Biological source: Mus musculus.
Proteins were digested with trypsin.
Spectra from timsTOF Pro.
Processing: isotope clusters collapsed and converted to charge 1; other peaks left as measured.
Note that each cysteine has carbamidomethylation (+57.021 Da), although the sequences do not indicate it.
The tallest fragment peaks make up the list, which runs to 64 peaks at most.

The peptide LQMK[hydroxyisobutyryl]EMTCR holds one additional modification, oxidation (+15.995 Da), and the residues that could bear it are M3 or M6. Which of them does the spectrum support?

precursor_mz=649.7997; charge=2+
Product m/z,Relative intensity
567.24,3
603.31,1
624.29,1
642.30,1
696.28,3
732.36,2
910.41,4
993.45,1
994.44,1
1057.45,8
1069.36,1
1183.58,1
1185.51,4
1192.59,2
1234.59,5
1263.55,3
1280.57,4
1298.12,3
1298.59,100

The fragment evidence, y4 at 567.24, y5 at 696.28 and y6 at 910.41, agrees with M3 but not with M6. The modification is assigned to M3: LQM[Oxidation]K[hydroxyisobutyryl]EMTCR.

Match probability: 0.90
Peak annotations:
- y4, 567.24
- y5 +E, 696.28
- y6 +K[hydroxyisobutyryl], 910.41
- y7 +M[Oxidation], 1057.45
- y8 +Q, 1185.51
- b4, 603.31
- b5 +E, 732.36
- y7-CH4SO, 993.45
- precursor, 1298.59